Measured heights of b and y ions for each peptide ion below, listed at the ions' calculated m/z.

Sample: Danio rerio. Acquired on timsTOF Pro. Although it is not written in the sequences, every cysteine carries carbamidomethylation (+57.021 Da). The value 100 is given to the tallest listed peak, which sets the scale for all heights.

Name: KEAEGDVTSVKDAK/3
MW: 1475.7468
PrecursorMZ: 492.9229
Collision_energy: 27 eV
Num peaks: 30
218.150 19 y_2
258.145 15 b_2
324.190 24 y_6^2
329.182 18 b_3
333.177 4 y_3
374.714 35 y_7^2
415.698 20 b_8^2
424.248 17 y_8^2
458.225 18 b_4
459.214 15 b_9^2
461.272 72 y_4
510.272 15 y_10^2
515.246 9 b_5
560.340 29 y_5
574.793 18 y_11^2
610.312 36 y_12^2
630.273 100 b_6
630.309 19 b_12^2
647.372 68 y_6
665.828 20 b_13^2
674.833 26 y_13^2
729.341 22 b_7
748.420 32 y_7
830.389 18 b_8
847.488 10 y_8
917.421 8 b_9
962.515 4 y_9
1016.490 8 b_10
1019.537 4 y_10
1148.579 4 y_11

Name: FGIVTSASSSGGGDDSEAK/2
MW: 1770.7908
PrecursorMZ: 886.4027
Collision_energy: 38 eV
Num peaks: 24
318.181 100 b_3
347.193 8 y_3
417.250 44 b_4
434.225 28 y_4
518.297 50 b_5
549.251 37 y_5
605.329 44 b_6
664.278 38 y_6
676.366 15 b_7
721.300 34 y_7
763.398 46 b_8
778.321 47 y_8
835.343 60 y_9
850.430 14 b_9
922.375 42 y_10
937.463 7 b_10
994.484 16 b_11
1009.407 42 y_11
1096.439 43 y_12
1167.476 16 y_13
1254.508 26 y_14
1338.581 24 b_15
1355.556 37 y_15
1454.624 7 y_16

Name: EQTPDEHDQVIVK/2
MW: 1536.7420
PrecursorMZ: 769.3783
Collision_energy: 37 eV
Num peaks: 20
246.181 63 y_2
258.108 85 b_2
359.156 100 b_3
359.265 75 y_3
458.334 24 y_4
571.236 7 b_5
586.392 37 y_5
700.278 29 b_6
701.419 15 y_6
837.337 10 b_7
838.478 30 y_7
952.364 15 b_8
967.521 21 y_8
1080.423 15 b_9
1082.548 7 y_9
1179.491 30 b_10
1179.600 35 y_10
1280.648 3 y_11
1292.575 15 b_11
1391.644 4 b_12

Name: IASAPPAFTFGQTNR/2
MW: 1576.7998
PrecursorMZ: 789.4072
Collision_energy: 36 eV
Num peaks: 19
272.160 13 b_3
343.198 89 b_4
390.210 80 y_3
440.250 47 b_5
518.268 69 y_4
537.303 27 b_6
575.290 13 y_5
608.340 23 b_7
722.358 46 y_6
755.409 31 b_8
823.406 35 y_7
856.456 25 b_9
970.474 13 y_8
1041.511 12 y_9
1060.546 13 b_11
1138.564 100 y_10
1235.617 40 y_11
1306.654 12 y_12
1393.686 55 y_13